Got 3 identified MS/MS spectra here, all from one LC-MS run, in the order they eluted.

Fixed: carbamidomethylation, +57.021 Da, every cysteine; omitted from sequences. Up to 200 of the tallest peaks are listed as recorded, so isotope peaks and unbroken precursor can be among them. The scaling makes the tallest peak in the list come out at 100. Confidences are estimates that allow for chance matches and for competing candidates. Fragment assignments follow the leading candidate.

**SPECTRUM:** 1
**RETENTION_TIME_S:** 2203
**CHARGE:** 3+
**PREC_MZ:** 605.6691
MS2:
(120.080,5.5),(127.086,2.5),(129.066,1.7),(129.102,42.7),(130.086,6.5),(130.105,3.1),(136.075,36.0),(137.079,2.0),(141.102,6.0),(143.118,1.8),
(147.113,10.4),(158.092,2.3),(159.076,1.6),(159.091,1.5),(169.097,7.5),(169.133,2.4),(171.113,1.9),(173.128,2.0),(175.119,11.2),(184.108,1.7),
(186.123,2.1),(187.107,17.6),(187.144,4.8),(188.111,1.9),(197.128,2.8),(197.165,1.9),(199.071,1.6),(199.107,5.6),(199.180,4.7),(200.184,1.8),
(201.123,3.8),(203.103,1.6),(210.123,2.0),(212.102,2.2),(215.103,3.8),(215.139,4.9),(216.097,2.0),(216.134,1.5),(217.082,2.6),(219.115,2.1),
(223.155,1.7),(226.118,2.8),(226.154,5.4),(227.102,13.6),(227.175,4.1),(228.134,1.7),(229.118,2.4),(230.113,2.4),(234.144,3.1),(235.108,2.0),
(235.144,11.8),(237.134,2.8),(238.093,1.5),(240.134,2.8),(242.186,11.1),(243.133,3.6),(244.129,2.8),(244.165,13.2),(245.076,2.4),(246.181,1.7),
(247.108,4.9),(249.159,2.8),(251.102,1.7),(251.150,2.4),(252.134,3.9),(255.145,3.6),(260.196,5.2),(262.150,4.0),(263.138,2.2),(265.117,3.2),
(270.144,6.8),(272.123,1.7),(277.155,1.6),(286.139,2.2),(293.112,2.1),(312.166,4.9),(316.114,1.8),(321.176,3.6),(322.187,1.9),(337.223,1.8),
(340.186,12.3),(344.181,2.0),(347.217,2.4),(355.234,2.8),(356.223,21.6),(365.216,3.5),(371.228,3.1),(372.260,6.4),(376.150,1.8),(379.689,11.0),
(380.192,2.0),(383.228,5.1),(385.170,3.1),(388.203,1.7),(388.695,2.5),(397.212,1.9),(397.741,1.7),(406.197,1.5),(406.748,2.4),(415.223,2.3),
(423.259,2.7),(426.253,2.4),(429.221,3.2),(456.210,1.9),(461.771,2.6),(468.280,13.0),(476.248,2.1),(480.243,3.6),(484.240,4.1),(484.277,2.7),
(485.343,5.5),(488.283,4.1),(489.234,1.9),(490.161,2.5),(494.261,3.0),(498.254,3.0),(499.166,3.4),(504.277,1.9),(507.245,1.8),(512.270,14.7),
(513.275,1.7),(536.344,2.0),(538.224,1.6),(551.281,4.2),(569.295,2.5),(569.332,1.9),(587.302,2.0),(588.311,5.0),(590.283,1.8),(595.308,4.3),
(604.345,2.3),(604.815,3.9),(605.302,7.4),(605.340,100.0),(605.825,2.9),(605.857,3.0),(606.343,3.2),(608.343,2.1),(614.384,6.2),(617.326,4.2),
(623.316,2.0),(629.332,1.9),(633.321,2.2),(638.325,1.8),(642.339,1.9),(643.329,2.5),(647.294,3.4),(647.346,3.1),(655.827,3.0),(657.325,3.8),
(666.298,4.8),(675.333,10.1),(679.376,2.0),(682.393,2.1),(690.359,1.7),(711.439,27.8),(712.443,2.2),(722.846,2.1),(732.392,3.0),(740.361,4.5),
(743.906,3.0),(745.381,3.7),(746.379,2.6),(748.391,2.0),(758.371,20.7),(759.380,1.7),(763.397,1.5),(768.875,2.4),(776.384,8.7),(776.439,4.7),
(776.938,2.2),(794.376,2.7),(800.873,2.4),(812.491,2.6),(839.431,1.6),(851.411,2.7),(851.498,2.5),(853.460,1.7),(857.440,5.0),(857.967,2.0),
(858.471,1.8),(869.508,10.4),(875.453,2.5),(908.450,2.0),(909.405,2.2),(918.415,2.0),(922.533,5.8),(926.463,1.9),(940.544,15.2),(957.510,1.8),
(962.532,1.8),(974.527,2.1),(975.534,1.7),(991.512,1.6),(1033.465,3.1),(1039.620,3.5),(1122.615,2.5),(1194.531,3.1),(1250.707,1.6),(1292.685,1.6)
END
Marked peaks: 129.07 (internal AG) | 129.10 (y1-H2O) | 130.09 (y1-NH3) | 130.11 (y1-H2O iso1) | 136.08 (Imm-Y) | 137.08 (Imm-Y iso1) | 141.10 (a2) | 143.12 (internal VA-CO) | 147.11 (y1) | 159.08 (internal GT) | 169.10 (b2) | 171.11 (internal VA) | 173.13 (internal TV-CO) | 187.14 (internal TL-CO) | 197.13 (internal TL-H2O) | 199.11 (internal TP) | 201.12 (internal TV) | 212.10 (internal AGT-H2O) | 215.14 (internal TL) | 226.15 (y2-H2O) | 227.10 (internal PE) | 228.13 (internal VAG) | 230.11 (internal AGT) | 242.19 (internal LK) | 243.13 (internal LE) | 244.17 (y2) | 247.11 (internal YT-H2O) | 252.13 (b3-H2O) | 265.12 (internal YT) | 270.14 (b3) | 293.11 (internal EY) | 340.19 (internal PEL) | 344.18 (internal TLE) | 347.22 (y6-H2O^2+) | 355.23 (y3-NH3) | 356.22 (y6^2+) | 365.22 (b4-H2O) | 371.23 (internal ELK) | 372.26 (y3) | 383.23 (b4) | 385.17 (internal GTPE) | 397.74 (y7-H2O^2+) | 406.20 (internal LEY) | 406.75 (y7^2+) | 426.25 (y8-H2O^2+) | 461.77 (y9-H2O^2+) | 468.28 (internal PELK) | 484.28 (a5) | 485.34 (y4) | 494.26 (b5-H2O) | 507.25 (internal TLEY) | 512.27 (b5) | 513.28 (b5 iso1) | 614.38 (y5) | 657.33 (b6-H2O) | 675.33 (b6) | 711.44 (y6) | 712.44 (y6 iso1) | 748.39 (a7) | 758.37 (b7-H2O) | 759.38 (b7-H2O iso1) | 776.38 (b7) | 812.49 (y7) | 851.50 (y8-H2O) | 857.44 (b8-H2O) | 869.51 (y8) | 875.45 (b8) | 922.53 (y9-H2O) | 940.54 (y9) | 1039.62 (y10)
ID: PATLEYTVAGTPELKPK - very strong, 99%
Modifications: none; Chemical formula: C83H135N19O26; Stretches of unproven order: P1-A2

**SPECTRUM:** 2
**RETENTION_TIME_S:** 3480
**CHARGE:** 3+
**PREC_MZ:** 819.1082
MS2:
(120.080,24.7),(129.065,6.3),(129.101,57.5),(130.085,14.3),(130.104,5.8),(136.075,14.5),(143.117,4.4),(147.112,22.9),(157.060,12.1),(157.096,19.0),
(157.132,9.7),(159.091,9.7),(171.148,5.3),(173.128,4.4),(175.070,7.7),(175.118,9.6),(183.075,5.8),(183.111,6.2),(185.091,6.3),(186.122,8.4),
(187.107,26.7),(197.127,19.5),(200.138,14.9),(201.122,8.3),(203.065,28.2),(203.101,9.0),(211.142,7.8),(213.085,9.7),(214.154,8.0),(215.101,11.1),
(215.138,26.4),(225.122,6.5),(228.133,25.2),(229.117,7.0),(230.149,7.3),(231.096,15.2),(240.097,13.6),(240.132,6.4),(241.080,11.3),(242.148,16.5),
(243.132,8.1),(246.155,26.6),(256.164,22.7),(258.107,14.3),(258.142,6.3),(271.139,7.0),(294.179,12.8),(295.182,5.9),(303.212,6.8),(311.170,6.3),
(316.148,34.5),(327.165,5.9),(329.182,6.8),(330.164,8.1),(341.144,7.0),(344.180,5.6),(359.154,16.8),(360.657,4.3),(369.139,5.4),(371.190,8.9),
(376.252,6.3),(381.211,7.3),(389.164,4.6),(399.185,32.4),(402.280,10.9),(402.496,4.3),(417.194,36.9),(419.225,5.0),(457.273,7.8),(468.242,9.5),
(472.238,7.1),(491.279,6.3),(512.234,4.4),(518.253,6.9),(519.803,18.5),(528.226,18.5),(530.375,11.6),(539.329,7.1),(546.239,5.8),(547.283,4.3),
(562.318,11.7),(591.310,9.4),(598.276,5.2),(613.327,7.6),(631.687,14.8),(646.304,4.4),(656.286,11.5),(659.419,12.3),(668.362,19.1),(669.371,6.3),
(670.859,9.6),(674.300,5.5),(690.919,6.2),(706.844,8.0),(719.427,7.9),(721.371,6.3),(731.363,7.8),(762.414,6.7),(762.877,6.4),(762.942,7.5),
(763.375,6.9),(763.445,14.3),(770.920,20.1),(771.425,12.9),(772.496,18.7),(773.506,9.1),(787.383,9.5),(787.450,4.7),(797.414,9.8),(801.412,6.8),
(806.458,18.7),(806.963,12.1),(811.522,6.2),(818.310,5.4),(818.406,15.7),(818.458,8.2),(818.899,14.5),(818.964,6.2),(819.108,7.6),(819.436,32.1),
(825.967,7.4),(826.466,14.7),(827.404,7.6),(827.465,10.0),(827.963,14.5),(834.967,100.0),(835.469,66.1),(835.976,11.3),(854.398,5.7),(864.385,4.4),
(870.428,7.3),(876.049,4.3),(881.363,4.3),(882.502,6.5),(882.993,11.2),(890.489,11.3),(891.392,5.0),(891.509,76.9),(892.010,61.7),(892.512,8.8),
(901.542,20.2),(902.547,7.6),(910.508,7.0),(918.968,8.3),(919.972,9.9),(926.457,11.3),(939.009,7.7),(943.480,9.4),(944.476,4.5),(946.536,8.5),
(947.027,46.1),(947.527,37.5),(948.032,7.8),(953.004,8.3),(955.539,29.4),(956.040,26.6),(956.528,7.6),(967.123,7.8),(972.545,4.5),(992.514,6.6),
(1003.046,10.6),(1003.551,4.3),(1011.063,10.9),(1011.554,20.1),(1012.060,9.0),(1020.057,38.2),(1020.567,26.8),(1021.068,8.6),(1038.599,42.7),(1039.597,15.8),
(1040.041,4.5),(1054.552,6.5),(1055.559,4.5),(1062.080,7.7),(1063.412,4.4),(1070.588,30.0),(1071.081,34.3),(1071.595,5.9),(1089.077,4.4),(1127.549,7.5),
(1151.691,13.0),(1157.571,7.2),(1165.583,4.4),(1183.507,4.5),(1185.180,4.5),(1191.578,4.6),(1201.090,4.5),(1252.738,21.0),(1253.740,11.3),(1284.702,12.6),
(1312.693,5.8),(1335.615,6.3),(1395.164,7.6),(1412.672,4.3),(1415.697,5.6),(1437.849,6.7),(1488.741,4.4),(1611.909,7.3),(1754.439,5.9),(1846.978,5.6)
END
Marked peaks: 129.10 (y1-H2O) | 130.09 (y1-NH3) | 130.10 (y1-H2O iso1) | 147.11 (y1) | 175.07 (a2) | 186.12 (internal GK) | 197.13 (internal LT-H2O) | 201.12 (internal DL-CO) | 203.07 (b2) | 203.10 (internal TE-CO) | 213.09 (internal TE-H2O) | 214.15 (internal QL-CO) | 215.14 (internal LT) | 225.12 (internal EL-H2O) | 229.12 (internal DL) | 230.15 (internal KT) | 231.10 (internal TE) | 240.10 (internal EQ-H2O) | 240.13 (internal EK-H2O) | 242.15 (internal QL) | 243.13 (internal EL) | 258.11 (internal EQ) | 258.14 (internal EK) | 303.21 (y2) | 316.15 (b3) | 330.16 (internal DLT) | 341.14 (internal TEQ-H2O) | 344.18 (internal LTE) | 359.15 (internal TEQ) | 371.19 (internal EQL) | 399.19 (b4-H2O) | 402.28 (y3) | 417.19 (b4) | 472.24 (internal LTEQ) | 519.80 (y8^2+) | 528.23 (b5-H2O) | 530.38 (y4) | 546.24 (b5) | 646.30 (a6) | 656.29 (b6-H2O) | 659.42 (y5) | 674.30 (b6) | 690.92 (y11^2+) | 719.43 (y12^2+) | 762.94 (y13^2+) | 772.50 (y6) | 773.51 (y6 iso1) | 787.38 (b7) | 806.46 (y14^2+) | 806.96 (y14^2+ iso1) | 819.11 (p^3+) | 825.97 (y15-H2O^2+) | 834.97 (y15^2+) | 835.47 (y15^2+ iso1) | 835.98 (y15^2+ iso2) | 882.50 (y16-H2O^2+) | 882.99 (y16-NH3^2+) | 891.51 (y16^2+) | 892.01 (y16^2+ iso1) | 892.51 (y16^2+ iso2) | 901.54 (y7) | 902.55 (y7 iso1) | 946.54 (y17-H2O^2+) | 947.03 (y17-NH3^2+) | 947.53 (y17-NH3^2+ iso1) | 948.03 (y17-NH3^2+ iso2) | 955.54 (y17^2+) | 956.04 (y17^2+ iso1) | 1011.06 (y18-H2O^2+) | 1011.55 (y18-NH3^2+) | 1012.06 (y18-NH3^2+ iso1) | 1020.06 (y18^2+) | 1020.57 (y18^2+ iso1) | 1021.07 (y18^2+ iso2) | 1038.60 (y8) | 1039.60 (y8 iso1) | 1062.08 (y19-NH3^2+) | 1070.59 (y19^2+) | 1071.08 (y19^2+ iso1) | 1151.69 (y9) | 1252.74 (y10) | 1253.74 (y10 iso1) | 1437.85 (y12) | 1611.91 (y14)
ID: SDLTEQLGSSGKTIHELEKVRK - very strong, 99%
Modifications: none; Chemical formula: C104H179N31O37; Stretches of unproven order: S1-D2

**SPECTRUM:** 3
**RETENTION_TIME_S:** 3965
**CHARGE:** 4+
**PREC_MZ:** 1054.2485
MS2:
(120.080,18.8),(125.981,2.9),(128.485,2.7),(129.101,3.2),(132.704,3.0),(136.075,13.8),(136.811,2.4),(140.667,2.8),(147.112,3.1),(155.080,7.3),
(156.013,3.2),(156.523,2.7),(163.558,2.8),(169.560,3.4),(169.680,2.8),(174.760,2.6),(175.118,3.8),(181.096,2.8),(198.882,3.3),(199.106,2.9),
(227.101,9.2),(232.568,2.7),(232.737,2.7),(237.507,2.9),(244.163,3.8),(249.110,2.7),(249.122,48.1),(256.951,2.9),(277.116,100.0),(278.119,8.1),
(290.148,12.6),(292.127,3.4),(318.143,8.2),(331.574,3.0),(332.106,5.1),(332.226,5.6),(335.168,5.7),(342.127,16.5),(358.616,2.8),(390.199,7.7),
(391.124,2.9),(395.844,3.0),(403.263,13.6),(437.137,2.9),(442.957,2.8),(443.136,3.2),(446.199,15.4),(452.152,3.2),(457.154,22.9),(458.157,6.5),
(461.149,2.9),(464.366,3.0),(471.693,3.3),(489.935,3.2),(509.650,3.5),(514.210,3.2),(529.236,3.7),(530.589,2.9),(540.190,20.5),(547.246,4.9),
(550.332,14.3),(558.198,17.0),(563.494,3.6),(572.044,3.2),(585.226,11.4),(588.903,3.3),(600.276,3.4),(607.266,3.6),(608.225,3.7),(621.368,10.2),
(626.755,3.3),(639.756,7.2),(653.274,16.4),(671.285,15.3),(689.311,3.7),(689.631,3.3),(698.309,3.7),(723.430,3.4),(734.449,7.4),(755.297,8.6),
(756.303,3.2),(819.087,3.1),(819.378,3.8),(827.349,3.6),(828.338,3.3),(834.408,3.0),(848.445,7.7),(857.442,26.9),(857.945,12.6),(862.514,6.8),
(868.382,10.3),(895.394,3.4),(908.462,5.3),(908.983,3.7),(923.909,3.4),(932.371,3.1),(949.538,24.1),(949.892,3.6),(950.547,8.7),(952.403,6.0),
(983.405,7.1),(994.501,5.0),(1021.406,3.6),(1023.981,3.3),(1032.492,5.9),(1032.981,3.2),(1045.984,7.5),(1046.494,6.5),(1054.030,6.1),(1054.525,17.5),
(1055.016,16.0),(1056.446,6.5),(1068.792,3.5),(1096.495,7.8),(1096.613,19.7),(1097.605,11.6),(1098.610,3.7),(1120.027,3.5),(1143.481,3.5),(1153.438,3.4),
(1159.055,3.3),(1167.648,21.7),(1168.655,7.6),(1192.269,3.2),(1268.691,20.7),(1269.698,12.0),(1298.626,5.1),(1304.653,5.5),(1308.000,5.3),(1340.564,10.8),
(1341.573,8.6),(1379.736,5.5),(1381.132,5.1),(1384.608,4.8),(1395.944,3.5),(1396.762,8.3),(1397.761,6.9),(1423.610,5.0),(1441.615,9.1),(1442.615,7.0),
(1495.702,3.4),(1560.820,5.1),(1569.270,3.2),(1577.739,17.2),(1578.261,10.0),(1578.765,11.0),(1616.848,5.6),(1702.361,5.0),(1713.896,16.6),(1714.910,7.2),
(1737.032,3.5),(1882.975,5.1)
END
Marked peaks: 120.08 (Imm-F) | 129.10 (y1-H2O) | 136.08 (Imm-Y) | 147.11 (y1) | 155.08 (internal PG) | 181.10 (internal TP-H2O) | 199.11 (internal TP) | 227.10 (internal PE) | 249.12 (a2) | 277.12 (b2) | 278.12 (b2 iso1) | 290.15 (internal AFA) | 292.13 (internal YQ) | 318.14 (internal PGY) | 332.11 (internal DDT) | 332.23 (y3) | 342.13 (internal PED) | 390.20 (b3) | 403.26 (y4) | 446.20 (internal PGYQ) | 457.15 (internal PEDD) | 458.16 (internal PEDD iso1) | 461.15 (internal EDDT) | 547.25 (internal PGYQT) | 550.33 (y5) | 558.20 (internal PEDDT) | 608.23 (internal PDEEH) | 621.37 (y6) | 671.29 (internal PEDDTI) | 734.45 (y7) | 755.30 (internal PDEEHF) | 756.30 (internal PDEEHF iso1) | 828.34 (b7-H2O) | 848.45 (y16-H2O^2+) | 857.44 (y16^2+) | 857.95 (y16^2+ iso1) | 862.51 (y8) | 949.54 (y9) | 950.55 (y9 iso1) | 1096.61 (y10) | 1167.65 (y11) | 1168.66 (y11 iso1) | 1268.69 (y12) | 1269.70 (y12 iso1) | 1379.74 (y13-NH3) | 1396.76 (y13) | 1397.76 (y13 iso1) | 1577.74 (y28^2+) | 1616.85 (y15) | 1713.90 (y16) | 1714.91 (y16 iso1)
ID: FELPEDDTIPDEEHFIDIEDTPGYQTAFSQLAFAGKK - strong, 90%
Modifications: none; Chemical formula: C191H277N43O65; Stretches of unproven order: F1-E2, P4-I9, P10-T21, G23-Y24, G35-K36

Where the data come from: Source species: Homo sapiens. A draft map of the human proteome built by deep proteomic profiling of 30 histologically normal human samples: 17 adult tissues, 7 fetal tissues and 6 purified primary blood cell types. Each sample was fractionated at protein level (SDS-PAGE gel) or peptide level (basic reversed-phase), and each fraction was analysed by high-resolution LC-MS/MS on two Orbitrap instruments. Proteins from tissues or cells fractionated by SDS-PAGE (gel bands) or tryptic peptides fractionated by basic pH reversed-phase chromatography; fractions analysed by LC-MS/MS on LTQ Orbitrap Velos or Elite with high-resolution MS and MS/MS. The sample: clinical group: histologically normal; time: fetal; material: heart; extract: basic reversed-phase peptide fractionation; method: basic reversed-phase fractionation, LTQ Orbitrap Elite; fraction: 05. Method used for fragmentation: HCD.